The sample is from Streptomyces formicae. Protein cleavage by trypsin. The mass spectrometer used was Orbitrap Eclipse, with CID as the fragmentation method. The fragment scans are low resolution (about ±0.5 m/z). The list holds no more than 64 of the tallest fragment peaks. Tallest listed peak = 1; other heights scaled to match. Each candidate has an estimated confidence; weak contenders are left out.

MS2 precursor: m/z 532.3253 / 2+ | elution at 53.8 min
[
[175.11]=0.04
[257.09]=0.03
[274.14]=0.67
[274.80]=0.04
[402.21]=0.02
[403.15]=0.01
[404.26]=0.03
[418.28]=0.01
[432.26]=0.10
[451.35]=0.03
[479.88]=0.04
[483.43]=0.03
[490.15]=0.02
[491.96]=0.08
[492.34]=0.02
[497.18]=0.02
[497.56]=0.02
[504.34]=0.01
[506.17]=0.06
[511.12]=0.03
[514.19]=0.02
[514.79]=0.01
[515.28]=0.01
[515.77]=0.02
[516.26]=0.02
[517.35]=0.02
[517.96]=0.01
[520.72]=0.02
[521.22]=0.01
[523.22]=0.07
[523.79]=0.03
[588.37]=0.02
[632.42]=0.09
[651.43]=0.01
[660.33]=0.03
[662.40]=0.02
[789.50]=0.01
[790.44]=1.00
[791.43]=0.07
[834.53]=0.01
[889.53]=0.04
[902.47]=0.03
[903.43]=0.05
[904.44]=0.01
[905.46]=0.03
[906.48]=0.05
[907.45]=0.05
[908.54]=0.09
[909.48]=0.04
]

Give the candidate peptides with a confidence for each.
[+304.2071]-VLASDVR
How sure: fairly high, 90%
Could also be: none

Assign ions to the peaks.
175.11: y1 | 257.09: y2-NH3 | 274.14: y2 | 404.26: b1 | 660.33: y6 | 790.44: b5 | 791.43: b5 isotope | 889.53: b6